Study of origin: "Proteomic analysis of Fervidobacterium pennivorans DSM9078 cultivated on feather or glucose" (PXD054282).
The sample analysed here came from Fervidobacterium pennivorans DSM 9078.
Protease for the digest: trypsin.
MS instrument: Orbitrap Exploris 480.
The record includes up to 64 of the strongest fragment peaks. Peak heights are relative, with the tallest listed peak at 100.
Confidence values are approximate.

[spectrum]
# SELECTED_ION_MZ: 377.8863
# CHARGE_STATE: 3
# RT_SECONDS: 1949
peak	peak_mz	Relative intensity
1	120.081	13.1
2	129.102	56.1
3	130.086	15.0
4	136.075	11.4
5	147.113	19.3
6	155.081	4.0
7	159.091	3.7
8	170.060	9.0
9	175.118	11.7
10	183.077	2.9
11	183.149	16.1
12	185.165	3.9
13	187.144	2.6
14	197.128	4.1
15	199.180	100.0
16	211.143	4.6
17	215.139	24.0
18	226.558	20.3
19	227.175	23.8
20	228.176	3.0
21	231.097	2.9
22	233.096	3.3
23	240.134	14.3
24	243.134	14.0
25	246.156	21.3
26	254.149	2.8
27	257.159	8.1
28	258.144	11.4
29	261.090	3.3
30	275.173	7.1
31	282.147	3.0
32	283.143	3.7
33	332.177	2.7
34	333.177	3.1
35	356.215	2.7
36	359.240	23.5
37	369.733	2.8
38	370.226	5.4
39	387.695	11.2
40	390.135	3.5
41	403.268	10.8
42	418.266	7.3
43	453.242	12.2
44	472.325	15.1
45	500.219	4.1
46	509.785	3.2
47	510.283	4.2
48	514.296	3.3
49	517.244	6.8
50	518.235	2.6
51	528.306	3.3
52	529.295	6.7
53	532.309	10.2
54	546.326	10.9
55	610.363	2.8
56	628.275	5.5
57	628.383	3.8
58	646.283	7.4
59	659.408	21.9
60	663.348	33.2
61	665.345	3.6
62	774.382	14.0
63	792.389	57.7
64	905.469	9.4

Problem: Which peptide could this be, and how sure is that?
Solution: ILIEMEKQK (99%)

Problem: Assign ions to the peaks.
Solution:
- y_1-H2O, 129.102
- y_1-NH3, 130.086
- y_1, 147.113
- a_2, 199.180
- IE-CO internal, 215.139
- b_2, 227.175
- b_2 iso1, 228.176
- EM-CO internal, 233.096
- IE internal, 243.134
- y_2-H2O, 257.159
- y_2-NH3, 258.144
- EM internal, 261.090
- y_2, 275.173
- y_5++, 332.177
- LIE internal, 356.215
- y_6-H2O++, 387.695
- EME internal, 390.135
- y_3, 403.268
- y_7++, 453.242
- y_8++, 509.785
- y_4-H2O, 514.296
- MEKQ internal, 517.244
- y_4, 532.309
- y_5, 663.348
- y_6-H2O, 774.382
- y_6, 792.389
- y_7, 905.469

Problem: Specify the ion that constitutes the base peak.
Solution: Peak at m/z 199.180, assigned a_2: the first 2 residues (IL), charge 1+, minus CO.